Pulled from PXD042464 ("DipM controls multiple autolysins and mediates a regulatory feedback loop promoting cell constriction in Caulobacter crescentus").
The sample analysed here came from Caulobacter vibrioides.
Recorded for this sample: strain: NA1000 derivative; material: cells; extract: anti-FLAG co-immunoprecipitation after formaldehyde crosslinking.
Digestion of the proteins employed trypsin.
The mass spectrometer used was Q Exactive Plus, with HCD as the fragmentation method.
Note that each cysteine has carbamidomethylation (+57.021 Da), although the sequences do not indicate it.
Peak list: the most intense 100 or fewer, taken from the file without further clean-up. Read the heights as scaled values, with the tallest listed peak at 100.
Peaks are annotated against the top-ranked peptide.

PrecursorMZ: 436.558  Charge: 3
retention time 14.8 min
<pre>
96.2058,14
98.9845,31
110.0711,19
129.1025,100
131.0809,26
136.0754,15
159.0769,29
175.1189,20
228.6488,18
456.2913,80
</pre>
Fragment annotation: y1 +R 175.12; y4 +PAI 456.29; y4^2 228.65; b2 +TG 159.08; a2 131.08; immonium Y 136.08
First choice: TGTGEKYDPAIR
Probability correct: 90%
Modified residues: none
Molecular formula: C56H90N16O20
Theoretical neutral mass: 1306.6517 Da
Explained intensity: 53%
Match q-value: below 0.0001
Protein: Probable peptidoglycan D,D-transpeptidase FtsI (ftsI, B8H0A0)
Location: 488-499
Protein's organism: Caulobacter vibrioides